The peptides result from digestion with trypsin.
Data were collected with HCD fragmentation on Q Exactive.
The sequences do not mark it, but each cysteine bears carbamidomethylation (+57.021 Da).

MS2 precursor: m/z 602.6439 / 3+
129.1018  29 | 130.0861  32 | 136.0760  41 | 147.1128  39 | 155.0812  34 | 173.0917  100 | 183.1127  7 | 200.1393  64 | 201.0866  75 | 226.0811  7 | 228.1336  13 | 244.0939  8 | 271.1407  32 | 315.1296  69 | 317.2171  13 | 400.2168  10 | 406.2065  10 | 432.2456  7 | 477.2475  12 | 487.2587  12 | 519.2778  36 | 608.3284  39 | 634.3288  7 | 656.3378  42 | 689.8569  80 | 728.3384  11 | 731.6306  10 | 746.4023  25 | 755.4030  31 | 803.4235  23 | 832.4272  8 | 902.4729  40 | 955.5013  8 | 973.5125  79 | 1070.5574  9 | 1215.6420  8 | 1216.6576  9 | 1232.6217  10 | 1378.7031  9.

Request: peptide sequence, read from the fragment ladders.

The precursor's neutral mass is 1804.910 Da, given m/z 602.6439 and charge 3+.

y series (read from the C-terminus; start 19.018, water plus a proton):
y1 147.1128: +128.0950 = K
y3 317.2171: +170.1043 = a gap that could be A + V, or G + L/I
y4 432.2456: +115.0285 = D
y5 519.2778: +87.0322 = S
y6 656.3378: +137.0600 = H
y7 755.4030: +99.0652 = V
y8 902.4729: +147.0699 = F
y9 973.5125: +71.0396 = A
y? 1215.6420: +242.1295 = a gap that could be E + L/I, or K + N
y? 1378.7031: +163.0611 = Y
Gap from the last y ion to MH+: 427.21 = a stretch that the mass alone does not identify

The b ladder begins at 1.007 (a proton) and is read from the N-terminus:
b2 201.0866: +200.0793 = a gap that could be A + E
b3 315.1296: +114.0430 = N

Between the cleavages of b 315.1296 and y 1378.7031, by the precursor mass: 113.09 = L/I

Partial sequence: [gap 200.0793]NLY[gap 242.1295]AFVHSD[gap 170.1043]K. Read L as L or I.

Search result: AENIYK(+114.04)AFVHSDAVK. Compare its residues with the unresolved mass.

AE accounts for the 200.0793 gap (calc. 200.080).
K(+114.04) accounts for the 242.1295 gap (calc. 242.138).
AV accounts for the 170.1043 gap (calc. 170.106).
Peptide mass: 1804.911 Da (calculated).

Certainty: very high, 99%
Identified fragments:
y1-H2O	129.10
y1-NH3	130.09
immonium Y	136.08
y1	147.11
a2	173.09
int NI-CO	200.14
b2	201.09
int EN-H2O	226.08
int NI	228.13
int EN	244.09
b3	315.13
y3	317.22
int YK(+114.04)	406.21
y4	432.25
int YK(+114.04)A	477.25
y9++	487.26
y5	519.28
y10++	608.33
y6	656.34
y11++	689.86
y12++	746.40
y7	755.40
y13++	803.42
y8	902.47
y9-H2O	955.50
y9	973.51
y10	1215.64
y11	1378.70